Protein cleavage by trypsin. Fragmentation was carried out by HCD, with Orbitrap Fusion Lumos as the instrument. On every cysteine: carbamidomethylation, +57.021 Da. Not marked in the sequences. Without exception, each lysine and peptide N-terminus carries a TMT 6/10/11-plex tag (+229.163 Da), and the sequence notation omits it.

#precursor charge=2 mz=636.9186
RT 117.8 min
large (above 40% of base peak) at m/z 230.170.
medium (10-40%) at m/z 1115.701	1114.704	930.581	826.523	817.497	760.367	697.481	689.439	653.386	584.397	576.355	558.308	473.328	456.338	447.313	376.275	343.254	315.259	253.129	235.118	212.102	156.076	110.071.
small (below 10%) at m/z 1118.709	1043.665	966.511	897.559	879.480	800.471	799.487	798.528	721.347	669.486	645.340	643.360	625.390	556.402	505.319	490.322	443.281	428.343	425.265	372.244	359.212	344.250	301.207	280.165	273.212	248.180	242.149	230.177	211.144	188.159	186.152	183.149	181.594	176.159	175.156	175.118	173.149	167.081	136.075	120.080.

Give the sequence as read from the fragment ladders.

The neutral mass is 1271.823 Da for the 2+ precursor at m/z 636.9186.

Beginning at water plus a proton (19.018), read the y ions from the C-terminus:
y1 376.275: +357.257 = K(+229.16)
y2 447.313: +71.038 = A
y3 576.355: +129.042 = E
y4 689.439: +113.084 = L/I
y5 817.497: +128.058 = Q
y6 930.581: +113.084 = L/I
Step from the final y ion to the whole peptide (MH+): 342.25 = L/I with the terminal +229.16

We read the b series from the N-terminus, starting from a proton (1.007):
b1 343.254: +342.247 = L/I with the terminal +229.16
b2 456.338: +113.084 = L/I
b3 584.397: +128.059 = Q
b4 697.481: +113.084 = L/I
b5 826.523: +129.042 = E
b6 897.559: +71.036 = A
Going from the last b ion to the whole peptide (MH+ minus water): 357.26 = K(+229.16)

The matched peptide is LLQLEAK, calculated mass 1271.822 Da. The masses do not tell L from I, so that choice is not read from the ladders.

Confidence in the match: 99%
Peak identities:
m/z 230.170: tag ion
m/z 315.259: a1
m/z 343.254: b1
m/z 376.275: y1
m/z 428.343: a2
m/z 447.313: y2
m/z 456.338: b2
m/z 556.402: a3
m/z 576.355: y3
m/z 584.397: b3
m/z 669.486: a4
m/z 689.439: y4
m/z 697.481: b4
m/z 798.528: a5
m/z 799.487: y5-H2O
m/z 800.471: y5-NH3
m/z 817.497: y5
m/z 826.523: b5
m/z 897.559: b6
m/z 930.581: y6